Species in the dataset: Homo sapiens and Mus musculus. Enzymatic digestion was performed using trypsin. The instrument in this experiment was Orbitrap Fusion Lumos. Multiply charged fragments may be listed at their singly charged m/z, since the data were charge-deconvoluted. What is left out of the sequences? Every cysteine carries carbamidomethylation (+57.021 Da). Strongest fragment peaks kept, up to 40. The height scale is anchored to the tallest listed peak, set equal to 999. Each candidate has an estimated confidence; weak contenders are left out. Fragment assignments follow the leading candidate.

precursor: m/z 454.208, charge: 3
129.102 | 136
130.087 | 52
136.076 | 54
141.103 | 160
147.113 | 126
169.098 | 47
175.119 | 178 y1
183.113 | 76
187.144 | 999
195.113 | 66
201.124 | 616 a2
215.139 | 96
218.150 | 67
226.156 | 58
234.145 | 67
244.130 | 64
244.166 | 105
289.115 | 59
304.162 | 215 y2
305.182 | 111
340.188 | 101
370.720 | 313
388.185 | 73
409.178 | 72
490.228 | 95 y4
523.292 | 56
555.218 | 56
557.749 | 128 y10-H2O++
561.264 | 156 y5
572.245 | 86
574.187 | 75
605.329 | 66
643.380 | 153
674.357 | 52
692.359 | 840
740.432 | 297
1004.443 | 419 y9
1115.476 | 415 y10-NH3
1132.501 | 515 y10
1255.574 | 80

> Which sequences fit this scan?
DLQGRDDAGEER
Est. probability: 99%

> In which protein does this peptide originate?
Myosin-14 (Myh14, Q6URW6, Mus musculus), residues 1600 to 1611.

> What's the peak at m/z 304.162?
Identity of m/z 304.162: y2 - the last 2 residues (ER), charge 1+.

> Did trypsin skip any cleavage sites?
1 in total, after R5.